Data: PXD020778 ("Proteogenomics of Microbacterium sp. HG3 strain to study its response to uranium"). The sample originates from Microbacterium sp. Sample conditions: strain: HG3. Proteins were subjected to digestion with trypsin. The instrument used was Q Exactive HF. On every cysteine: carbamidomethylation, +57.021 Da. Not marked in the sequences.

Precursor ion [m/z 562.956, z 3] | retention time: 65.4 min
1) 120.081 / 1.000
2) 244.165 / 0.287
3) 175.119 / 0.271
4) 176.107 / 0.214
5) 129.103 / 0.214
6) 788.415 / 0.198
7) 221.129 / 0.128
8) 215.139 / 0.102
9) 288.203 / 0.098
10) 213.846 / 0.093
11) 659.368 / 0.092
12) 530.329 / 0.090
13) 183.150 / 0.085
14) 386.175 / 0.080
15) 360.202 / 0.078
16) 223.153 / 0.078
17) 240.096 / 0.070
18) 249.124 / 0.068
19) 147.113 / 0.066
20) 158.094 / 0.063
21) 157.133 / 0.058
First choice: ISEQQAEIEELELR (good)
Monoisotopic mass: 1685.8472 Da | Intensity explained: 24% | Backbone bonds with an ion: 5 of 13 | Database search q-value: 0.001 | Precursor neutral mass: 1685.846 Da
Identified fragments: 175.119 y(1)+, 288.203 y(2)+, 530.329 y(4)+, 659.368 y(5)+, 788.415 y(6)+, 158.094 y(1)-NH3+